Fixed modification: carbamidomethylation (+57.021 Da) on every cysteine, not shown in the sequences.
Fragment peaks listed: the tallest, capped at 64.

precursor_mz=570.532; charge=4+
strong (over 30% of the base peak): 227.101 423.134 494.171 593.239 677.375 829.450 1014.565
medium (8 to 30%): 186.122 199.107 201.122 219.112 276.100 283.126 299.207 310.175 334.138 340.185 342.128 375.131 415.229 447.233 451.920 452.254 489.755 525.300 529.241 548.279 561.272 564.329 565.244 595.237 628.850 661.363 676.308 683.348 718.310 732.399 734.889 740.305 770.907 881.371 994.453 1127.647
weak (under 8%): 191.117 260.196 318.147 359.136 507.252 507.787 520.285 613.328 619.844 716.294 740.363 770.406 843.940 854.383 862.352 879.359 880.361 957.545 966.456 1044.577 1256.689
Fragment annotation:
y2	310.175
y3	447.233
y4	548.279
y5	661.363
y6	732.399
y7	829.450
y7²⁺	415.229
y8	957.545
y9	1014.565
y9²⁺	507.787
y10	1127.647
y10²⁺	564.329
y11	1256.689
y11²⁺	628.850
y12²⁺	677.375
y12³⁺	451.920
y13²⁺	734.889
y14²⁺	770.406
y15²⁺	843.940
b2	276.100
b3	423.134
b4	494.171
b5	593.239
b6	740.305
y11-H2O²⁺	619.844
b3-CH4SO	359.136
b5-CH4SO	529.241
b6-CH4SO	676.308
a5	565.244
int. GK	186.122
int. FA-CO	191.117
int. PE-CO	199.107
int. FA	219.112
int. PE	227.101
int. IGK	299.207
int. M[Oxidation]AV	318.147
int. FAD	334.138
int. PEI	340.185
int. DPE	342.128
int. PAITH	520.285
int. PEIGK	525.300
int. PAITHY	683.348
y12³⁺ 13C	452.254
y14²⁺ 13C	770.907
Peptide call: M[Oxidation]QM[Oxidation]AVFADPEIGKPAITHYK
Match confidence: 99%
Modified residues: oxidation on M1 and oxidation on M3 | Formula: C102H159N25O30S2 | Share of listed intensity explained: 82% | Backbone bonds with an ion: 17 of 19 | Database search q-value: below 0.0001 | Protein match: Pseudouridine synthase (Fjoh_2620, A5FGL6) | Neutral mass: 2278.099 Da | Residues whose order the peaks leave open: M1-Q2, Y19-K20

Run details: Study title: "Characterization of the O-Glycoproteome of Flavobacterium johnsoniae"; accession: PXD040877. Origin (species): Flavobacterium johnsoniae UW101. Sample details: strain: UW101; material: soluble fraction; extract: SDS-PAGE gel bands, trypsin digest. The digesting enzyme was trypsin. Spectra from Orbitrap Fusion Lumos.